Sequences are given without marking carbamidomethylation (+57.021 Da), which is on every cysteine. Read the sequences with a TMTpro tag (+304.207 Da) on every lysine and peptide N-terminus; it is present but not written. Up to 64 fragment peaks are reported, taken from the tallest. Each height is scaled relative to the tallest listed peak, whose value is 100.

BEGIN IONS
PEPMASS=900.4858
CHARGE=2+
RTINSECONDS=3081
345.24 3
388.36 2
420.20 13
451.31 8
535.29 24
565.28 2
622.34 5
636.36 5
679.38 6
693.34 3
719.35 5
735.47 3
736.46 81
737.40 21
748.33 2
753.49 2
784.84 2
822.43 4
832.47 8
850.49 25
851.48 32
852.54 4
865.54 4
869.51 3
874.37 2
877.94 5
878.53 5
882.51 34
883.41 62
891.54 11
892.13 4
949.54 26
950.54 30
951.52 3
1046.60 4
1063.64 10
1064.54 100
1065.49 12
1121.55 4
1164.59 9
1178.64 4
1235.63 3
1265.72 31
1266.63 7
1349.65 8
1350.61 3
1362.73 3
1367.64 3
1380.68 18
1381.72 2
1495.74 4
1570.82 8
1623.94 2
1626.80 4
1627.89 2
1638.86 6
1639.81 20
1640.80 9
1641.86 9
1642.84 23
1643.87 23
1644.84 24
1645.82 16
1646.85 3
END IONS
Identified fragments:
451.31 → y1 +K
565.28 → y2 +N
622.34 → y3 +G
679.38 → y4 +G
736.46 → y5 +G
851.48 → y6 +D
950.54 → y7 +V
1063.64 → y8 +I
1164.59 → y9 +T
1265.72 → y10 +T
1380.68 → y11 +D
420.20 → b1 +D
535.29 → b2 +D
636.36 → b3 +T
737.40 → b4 +T
850.49 → b5 +I
949.54 → b6 +V
1064.54 → b7 +D
1121.55 → b8 +G
1178.64 → b9 +G
1235.63 → b10 +G
1349.65 → b11 +N
1362.73 → y11-H2O
719.35 → b4-H2O
832.47 → b5-H2O
822.43 → a5
891.54 → prec-H2O++
852.54 → y6 M+1
951.52 → y7 M+1
1065.49 → b7 M+1
1266.63 → y10 M+1
1350.61 → b11 M+1
1381.72 → y11 M+1
Candidate: DDTTIVDGGGNK
Match confidence: very strong, 99%
Could also be: none
Mods: only the fixed ones
Monoisotopic mass: 1798.9558 Da
Precursor error: +0.7 ppm
Species: Streptomyces formicae
Observed mass: 1798.957 Da

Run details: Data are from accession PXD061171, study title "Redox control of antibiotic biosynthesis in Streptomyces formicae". The sample under study is from Streptomyces formicae. Sample details: material: whole-cell biomass; medium: SFM agar; time: 5 days growth. The protease used was trypsin. The spectra come from Orbitrap Eclipse, and fragmentation was by CID. Fragments were measured at unit resolution, so match them within 0.5 m/z.